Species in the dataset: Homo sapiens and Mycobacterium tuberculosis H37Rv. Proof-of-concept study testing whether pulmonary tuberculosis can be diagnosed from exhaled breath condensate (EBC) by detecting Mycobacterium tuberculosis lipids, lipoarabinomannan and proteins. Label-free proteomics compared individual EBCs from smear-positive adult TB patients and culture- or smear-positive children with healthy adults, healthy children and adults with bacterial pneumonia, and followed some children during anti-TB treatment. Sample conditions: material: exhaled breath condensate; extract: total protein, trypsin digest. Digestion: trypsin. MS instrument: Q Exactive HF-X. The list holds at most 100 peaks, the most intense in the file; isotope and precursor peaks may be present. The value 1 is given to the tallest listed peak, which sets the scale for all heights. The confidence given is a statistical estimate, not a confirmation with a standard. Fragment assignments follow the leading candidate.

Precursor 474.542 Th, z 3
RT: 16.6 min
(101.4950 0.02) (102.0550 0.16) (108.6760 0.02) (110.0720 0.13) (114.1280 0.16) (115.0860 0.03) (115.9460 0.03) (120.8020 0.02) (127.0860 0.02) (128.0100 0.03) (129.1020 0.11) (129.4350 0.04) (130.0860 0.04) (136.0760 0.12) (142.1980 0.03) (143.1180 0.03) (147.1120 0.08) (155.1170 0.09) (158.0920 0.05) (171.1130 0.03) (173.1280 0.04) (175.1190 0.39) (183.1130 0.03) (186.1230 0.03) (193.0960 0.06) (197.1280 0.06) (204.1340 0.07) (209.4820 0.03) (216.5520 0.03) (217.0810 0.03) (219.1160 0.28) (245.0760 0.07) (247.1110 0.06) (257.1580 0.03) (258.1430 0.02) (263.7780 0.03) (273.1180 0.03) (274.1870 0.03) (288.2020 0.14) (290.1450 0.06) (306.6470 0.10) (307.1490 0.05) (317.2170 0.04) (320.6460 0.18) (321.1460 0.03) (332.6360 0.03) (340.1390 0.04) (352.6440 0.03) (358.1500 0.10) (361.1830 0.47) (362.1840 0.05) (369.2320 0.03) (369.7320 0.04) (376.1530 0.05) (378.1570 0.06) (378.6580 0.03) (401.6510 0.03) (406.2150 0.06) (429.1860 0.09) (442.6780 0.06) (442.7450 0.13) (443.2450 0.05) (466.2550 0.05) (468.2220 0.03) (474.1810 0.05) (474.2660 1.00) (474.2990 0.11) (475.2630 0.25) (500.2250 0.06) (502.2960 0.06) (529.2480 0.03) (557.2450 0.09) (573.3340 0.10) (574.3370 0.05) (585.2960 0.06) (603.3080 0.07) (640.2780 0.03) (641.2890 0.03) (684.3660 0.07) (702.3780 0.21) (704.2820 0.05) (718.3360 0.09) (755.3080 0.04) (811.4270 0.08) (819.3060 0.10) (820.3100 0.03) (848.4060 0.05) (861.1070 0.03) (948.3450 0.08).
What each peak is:
  175.1190 y1
  290.1450 y2
  361.1830 y3
  603.3080 y5
  718.3360 y6
  358.1500 b3
  429.1860 b4
  500.2250 b5
  557.2450 b6
  704.2820 b7
  352.6440 b7 2+
  819.3060 b8
  948.3450 b9
  158.0920 y1-NH3
  273.1180 y2-NH3
  585.2960 y5-H2O
  340.1390 b3-H2O
  640.2780 b7-CH4SO
  755.3080 b8-CH4SO
  193.0960 a2
  529.2480 a6
  102.0550 immonium E
  110.0720 immonium H
  136.0760 immonium Y
  362.1840 y3 iso1
  820.3100 b8 iso1
Candidates, best first: {"GYHAAGM(ox)DEIADR": 0.99}
Modified residues: oxidation on M7; Monoisotopic mass: 1420.6041 Da; Explained intensity: 34%; Backbone bonds with an ion: 10 of 12; Precursor neutral mass: 1420.604 Da; Stretches of unproven order: G1-H3